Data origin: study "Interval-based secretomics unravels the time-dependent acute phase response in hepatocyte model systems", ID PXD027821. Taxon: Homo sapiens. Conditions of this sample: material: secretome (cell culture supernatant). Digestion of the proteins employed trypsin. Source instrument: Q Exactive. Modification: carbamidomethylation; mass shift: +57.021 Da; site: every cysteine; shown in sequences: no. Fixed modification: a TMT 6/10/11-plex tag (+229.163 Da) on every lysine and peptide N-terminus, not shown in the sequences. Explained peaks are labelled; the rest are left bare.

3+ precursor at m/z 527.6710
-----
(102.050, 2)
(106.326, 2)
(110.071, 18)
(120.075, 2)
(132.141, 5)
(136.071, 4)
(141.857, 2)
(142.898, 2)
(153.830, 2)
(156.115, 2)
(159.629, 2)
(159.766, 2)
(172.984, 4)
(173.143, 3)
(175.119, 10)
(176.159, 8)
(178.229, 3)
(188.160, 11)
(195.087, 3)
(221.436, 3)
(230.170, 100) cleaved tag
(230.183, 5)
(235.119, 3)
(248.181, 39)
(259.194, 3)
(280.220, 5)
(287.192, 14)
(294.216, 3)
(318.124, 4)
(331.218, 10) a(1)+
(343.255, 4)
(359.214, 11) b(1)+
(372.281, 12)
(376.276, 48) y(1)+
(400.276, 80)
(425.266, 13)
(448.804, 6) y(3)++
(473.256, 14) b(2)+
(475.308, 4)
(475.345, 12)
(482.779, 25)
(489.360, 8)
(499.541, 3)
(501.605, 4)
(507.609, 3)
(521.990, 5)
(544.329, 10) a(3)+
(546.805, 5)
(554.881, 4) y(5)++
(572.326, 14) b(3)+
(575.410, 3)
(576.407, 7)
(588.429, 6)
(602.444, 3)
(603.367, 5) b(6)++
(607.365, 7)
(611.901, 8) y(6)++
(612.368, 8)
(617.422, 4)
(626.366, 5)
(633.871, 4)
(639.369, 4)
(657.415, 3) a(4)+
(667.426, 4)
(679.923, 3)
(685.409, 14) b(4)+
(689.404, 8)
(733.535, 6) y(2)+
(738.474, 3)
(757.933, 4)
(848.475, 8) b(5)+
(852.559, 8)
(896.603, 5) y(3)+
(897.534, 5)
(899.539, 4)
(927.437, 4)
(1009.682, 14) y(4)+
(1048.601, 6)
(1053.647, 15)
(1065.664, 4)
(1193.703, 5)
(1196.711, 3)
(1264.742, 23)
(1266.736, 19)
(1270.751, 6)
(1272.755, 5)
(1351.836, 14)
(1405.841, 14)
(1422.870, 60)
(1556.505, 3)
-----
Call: ENVLYKK (very strong)
PTMs: only the fixed ones
Formula: C65[13C]12H128N13[15N]3O18
Calculated mass: 1579.9906 Da
Error: +0.4 ppm
Explained intensity: 31%
Bonds covered: 6 of 6
Source protein: 26S proteasome regulatory subunit 4 (PSMC1, P62191)
Location: 424-430
Organism: Homo sapiens